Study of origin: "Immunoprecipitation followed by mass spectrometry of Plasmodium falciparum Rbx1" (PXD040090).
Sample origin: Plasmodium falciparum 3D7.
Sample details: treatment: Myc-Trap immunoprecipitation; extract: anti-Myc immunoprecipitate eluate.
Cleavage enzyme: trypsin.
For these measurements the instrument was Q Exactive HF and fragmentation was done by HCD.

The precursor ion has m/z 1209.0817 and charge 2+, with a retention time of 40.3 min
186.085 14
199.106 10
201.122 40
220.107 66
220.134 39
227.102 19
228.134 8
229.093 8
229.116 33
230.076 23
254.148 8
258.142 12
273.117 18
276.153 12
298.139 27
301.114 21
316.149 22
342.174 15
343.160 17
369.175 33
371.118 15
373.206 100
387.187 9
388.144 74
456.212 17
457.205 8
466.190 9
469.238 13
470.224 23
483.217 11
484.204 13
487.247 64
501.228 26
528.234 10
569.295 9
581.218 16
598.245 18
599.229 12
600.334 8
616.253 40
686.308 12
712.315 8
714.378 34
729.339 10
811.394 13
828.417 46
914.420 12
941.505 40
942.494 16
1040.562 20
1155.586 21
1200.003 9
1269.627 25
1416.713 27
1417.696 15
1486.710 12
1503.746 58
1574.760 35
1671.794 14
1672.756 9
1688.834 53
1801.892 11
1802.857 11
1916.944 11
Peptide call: DISANDINASFNDVLNNINPEK 0.99
Elemental formula: C102H161N29O39
Precursor error: -0.7 ppm
Intensity explained: 82%
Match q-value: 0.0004
Protein match: Parasite-infected erythrocyte surface protein (PF3D7_0103900, Q8I2A1)
Residues: 393-414
Neutral mass: 2416.149 Da
Explained peaks:
internal AN 186.09
internal PE-28 199.11
a2 201.12
internal PE 227.10
internal IN 228.13
internal NN 229.09
b2 229.12
internal ND 230.08
y2-18 258.14
internal SAN 273.12
y2 276.15
b3-18 298.14
internal AND 301.11
b3 316.15
internal LNN 342.17
internal NDI 343.16
b4-18 369.18
y3 373.21
b4 387.19
internal SAND 388.14
internal NDIN 457.21
y4-18 469.24
y4-17 470.22
b5-18 483.22
b5-17 484.20
y4 487.25
b5 501.23
b6-18 598.25
b6-17 599.23
y5 600.33
b6 616.25
b7-17 712.32
y6 714.38
b7 729.34
y7-17 811.39
y7 828.42
b9 914.42
y8 941.51
y9 1040.56
y10 1155.59
y11 1269.63
y12 1416.71
y13-17 1486.71
y13 1503.75
y14 1574.76
y15-17 1671.79
y15 1688.83
y16 1801.89
y17 1916.94